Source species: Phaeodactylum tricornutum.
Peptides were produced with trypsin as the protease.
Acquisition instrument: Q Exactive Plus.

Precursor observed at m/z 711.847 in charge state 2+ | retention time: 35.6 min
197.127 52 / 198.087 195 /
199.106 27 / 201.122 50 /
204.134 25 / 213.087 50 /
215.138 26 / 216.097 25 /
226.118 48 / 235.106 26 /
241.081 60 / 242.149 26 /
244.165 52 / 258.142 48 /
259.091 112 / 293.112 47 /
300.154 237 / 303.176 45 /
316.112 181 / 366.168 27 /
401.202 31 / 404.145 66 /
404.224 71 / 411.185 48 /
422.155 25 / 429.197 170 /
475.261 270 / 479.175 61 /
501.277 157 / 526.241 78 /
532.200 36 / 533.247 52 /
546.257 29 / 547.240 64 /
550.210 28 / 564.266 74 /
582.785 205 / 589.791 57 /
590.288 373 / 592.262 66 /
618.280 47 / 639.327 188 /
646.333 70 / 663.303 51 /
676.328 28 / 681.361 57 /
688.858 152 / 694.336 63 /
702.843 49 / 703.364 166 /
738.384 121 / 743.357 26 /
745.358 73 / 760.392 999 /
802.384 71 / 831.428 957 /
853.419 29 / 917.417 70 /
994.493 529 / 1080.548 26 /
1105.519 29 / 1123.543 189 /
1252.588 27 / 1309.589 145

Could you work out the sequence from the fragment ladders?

The precursor at m/z 711.847 with charge 2+ has a neutral mass of 1421.679 Da.

y ions in order from the C-terminus, measured from water plus a proton (19.018):
y2 303.176: +284.158 = possibly Q + R (order not shown)
y3 404.224: +101.048 = T
y4 475.261: +71.037 = A
y5 590.288: +115.027 = D
y6 703.364: +113.076 = L/I
y7 760.392: +57.028 = G
y8 831.428: +71.036 = A
y9 994.493: +163.065 = Y
y10 1123.543: +129.050 = E
y11 1252.588: +129.045 = E
Between the last y ion and the whole peptide (MH+): 170.10 = possibly A + V, or G + L/I (order not shown)

b ions: N-terminus first, starting mass one proton (1.007):
b 300.154: +299.147 = possibly L/I + W (order not shown)
b 429.197: +129.043 = E
b 592.262: +163.065 = Y
b 663.303: +71.041 = A

These singly charged ions give only part of the sequence: [170.10]EEYAGLDAT[284.158]. Any L could be I.

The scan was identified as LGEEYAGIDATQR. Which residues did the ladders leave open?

The gap of 170.10 is LG, calculated 170.106.
The gap of 284.158 is QR, calculated 284.160.
Its calculated mass is 1421.679 Da, and the precursor gives 1421.679.

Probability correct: 99%
Peak labels: 235.106 = internal YA, 241.081 = internal EE-H2O, 242.149 = internal AGI, 259.091 = internal EE, 293.112 = internal EY, 300.154 = b(3), 303.176 = y(2), 316.112 = internal GEE, 401.202 = a(4), 404.145 = internal EEY-H2O, 404.224 = y(3), 411.185 = b(4)-H2O, 422.155 = internal EEY, 429.197 = b(4), 475.261 = y(4), 479.175 = internal GEEY, 564.266 = a(5), 590.288 = y(5), 592.262 = b(5), 618.280 = y(11)-NH3++, 663.303 = b(6), 702.843 = prec-H2O++, 703.364 = y(6), 760.392 = y(7), 831.428 = y(8), 994.493 = y(9), 1105.519 = y(10)-H2O, 1123.543 = y(10), 1252.588 = y(11), 1309.589 = y(12)